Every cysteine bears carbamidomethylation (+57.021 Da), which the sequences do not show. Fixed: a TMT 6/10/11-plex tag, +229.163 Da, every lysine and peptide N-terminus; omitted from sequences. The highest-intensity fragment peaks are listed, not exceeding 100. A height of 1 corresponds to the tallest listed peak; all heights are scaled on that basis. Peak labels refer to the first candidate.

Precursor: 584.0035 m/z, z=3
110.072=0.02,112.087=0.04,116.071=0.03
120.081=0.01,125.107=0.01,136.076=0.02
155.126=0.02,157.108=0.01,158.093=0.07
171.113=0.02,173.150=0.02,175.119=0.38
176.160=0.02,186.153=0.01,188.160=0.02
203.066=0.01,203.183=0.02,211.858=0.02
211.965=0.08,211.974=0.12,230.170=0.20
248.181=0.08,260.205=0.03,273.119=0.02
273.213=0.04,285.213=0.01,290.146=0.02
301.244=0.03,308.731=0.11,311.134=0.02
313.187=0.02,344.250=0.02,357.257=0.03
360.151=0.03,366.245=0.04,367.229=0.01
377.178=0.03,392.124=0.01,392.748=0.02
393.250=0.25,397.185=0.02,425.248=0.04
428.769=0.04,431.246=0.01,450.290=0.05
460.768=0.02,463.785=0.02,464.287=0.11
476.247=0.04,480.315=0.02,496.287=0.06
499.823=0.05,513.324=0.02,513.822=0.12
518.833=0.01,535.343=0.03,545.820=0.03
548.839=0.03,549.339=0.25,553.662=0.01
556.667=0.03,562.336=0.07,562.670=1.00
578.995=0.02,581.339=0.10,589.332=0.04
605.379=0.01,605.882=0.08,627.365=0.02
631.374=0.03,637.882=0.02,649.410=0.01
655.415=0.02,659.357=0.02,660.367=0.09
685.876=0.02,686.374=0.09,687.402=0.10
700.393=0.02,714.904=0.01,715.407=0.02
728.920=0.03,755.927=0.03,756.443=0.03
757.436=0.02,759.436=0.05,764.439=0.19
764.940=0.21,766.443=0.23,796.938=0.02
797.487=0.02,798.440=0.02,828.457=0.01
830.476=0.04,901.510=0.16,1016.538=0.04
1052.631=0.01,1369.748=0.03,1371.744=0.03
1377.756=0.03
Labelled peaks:
- 175.119: y1 +R
- 290.146: y2 +D
- 377.178: y3 +S
- 476.247: y4 +V
- 589.332: y5 +I
- 660.367: y6 +A
- 759.436: y7 +V
- 830.476: y8 +A
- 901.510: y9 +A
- 1016.538: y10 +D
- 425.248: b3++ +M[Oxidation]KD
- 460.768: b4++ +A
- 496.287: b5++ +A
- 545.820: b6++ +V
- 581.339: b7++ +A
- 637.882: b8++ +I
- 157.108: y1-H2O
- 158.093: y1-NH3
- 273.119: y2-NH3
- 360.151: y3-NH3
- 562.670: precursor-CH4SO+++
- 313.187: internal AAVA
- 112.087: Imm-R-NH3
- 230.170: whole tag
Best hit: M[Oxidation]KDAAVAIVSDR, 99%
Mods: oxidation on M1
Precursor mass error: +1.5 ppm
Intensity explained: 42%
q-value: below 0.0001

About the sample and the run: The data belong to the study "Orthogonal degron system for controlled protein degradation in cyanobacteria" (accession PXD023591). In terms of species, the sample is from Synechococcus elongatus PCC 7942 = FACHB-805. The study installs and optimizes an orthogonal degron system for inducible, controlled protein degradation in the cyanobacterium Synechococcus elongatus PCC 7942. Proteome-wide effects were assessed by TMT-labelled quantitative proteomics comparing uninduced cultures with cultures induced for 2 h and 4 h, three replicates each, all multiplexed in one run. The sample: strain: PCC 7942; method: TMT labelling, nanoLC-MS/MS Q Exactive HF-X, HCD DDA; mixed conditions: uninduced, 2 h induced, 4 h induced degron system (3 replicates each). The enzyme used for digestion was trypsin.